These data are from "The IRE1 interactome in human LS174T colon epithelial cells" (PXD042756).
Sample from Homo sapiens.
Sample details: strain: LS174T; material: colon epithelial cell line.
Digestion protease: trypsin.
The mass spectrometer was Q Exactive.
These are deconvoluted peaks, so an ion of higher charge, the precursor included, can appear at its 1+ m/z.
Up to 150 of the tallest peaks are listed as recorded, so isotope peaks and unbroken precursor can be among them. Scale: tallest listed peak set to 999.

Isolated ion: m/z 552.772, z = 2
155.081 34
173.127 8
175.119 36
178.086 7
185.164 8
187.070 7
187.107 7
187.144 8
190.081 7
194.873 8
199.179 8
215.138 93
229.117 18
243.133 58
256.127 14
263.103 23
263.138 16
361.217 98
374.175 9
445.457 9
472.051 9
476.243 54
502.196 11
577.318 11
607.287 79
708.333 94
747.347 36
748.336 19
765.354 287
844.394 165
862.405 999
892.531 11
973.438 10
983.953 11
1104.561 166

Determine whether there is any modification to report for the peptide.
No.

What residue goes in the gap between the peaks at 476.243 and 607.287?
Observed 131.044, residue mass 131.040, matched to methionine (M).

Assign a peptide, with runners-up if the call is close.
{"LEPGTMDSVR": "99%"}

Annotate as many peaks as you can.
175.119 (y1), 361.217 (y3), 476.243 (y4), 607.287 (y5), 708.333 (y6), 765.354 (y7), 862.405 (y8), 243.133 (b2), 747.347 (y7-H2O), 748.336 (y7-NH3), 374.175 (y7-H2O(2+)), 844.394 (y8-H2O), 973.438 (y9-H2O), 215.138 (a2), 155.081 (internal PG), 187.107 (internal SV), 256.127 (internal PGT), 502.196 (internal PGTMD)

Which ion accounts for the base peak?
Ion: y8. m/z: 862.405. Corresponds to the last 8 residues (PGTMDSVR), charge 1+.

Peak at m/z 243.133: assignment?
The peak at m/z 243.133 comes from b2, that is, the first 2 residues (LE), charge 1+.

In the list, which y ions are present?
y1, y3, y4, y5, y6, y7 and y8.

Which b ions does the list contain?
b2.